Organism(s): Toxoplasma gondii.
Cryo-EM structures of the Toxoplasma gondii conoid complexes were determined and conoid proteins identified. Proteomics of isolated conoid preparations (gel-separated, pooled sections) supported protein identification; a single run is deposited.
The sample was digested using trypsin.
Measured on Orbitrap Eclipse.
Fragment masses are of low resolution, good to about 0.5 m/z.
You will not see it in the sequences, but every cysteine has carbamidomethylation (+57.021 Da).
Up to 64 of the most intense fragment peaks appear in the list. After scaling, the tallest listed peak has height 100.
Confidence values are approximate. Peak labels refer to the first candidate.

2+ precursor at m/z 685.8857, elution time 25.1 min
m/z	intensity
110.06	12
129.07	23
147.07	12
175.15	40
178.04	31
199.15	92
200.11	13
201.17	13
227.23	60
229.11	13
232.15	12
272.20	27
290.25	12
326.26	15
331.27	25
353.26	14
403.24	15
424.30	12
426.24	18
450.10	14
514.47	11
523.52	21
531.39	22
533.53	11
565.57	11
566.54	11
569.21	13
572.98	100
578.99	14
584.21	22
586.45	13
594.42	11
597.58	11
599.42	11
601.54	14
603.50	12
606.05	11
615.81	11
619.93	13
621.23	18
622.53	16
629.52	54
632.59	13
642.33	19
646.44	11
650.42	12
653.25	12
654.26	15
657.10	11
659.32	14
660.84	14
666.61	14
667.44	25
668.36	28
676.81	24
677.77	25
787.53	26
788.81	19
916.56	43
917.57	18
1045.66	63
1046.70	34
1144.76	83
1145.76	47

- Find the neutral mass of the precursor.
  M = (m/z − 1.00728) × 2 = 1369.757 Da.

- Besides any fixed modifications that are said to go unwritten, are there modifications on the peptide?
  No reportable modification.

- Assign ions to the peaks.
  175.15 y1, 199.15 a2, 227.23 b2, 272.20 y2-H2O, 290.25 y2, 326.26 b3, 403.24 y3, 523.52 y8++, 531.39 y4, 572.98 y9++, 629.52 y10++, 659.32 y5, 676.81 precursor-H2O++, 787.53 y6, 916.56 y7, 917.57 y7 iso1, 1045.66 y8, 1046.70 y8 iso1, 1144.76 y9, 1145.76 y9 iso1

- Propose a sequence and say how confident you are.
  #1 IIVEEQQKLDR, probability 99%

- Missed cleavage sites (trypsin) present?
  1 (after K8).

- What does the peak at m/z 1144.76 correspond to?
  The peak at m/z 1144.76 comes from y9, that is, the last 9 residues (VEEQQKLDR), charge 1+.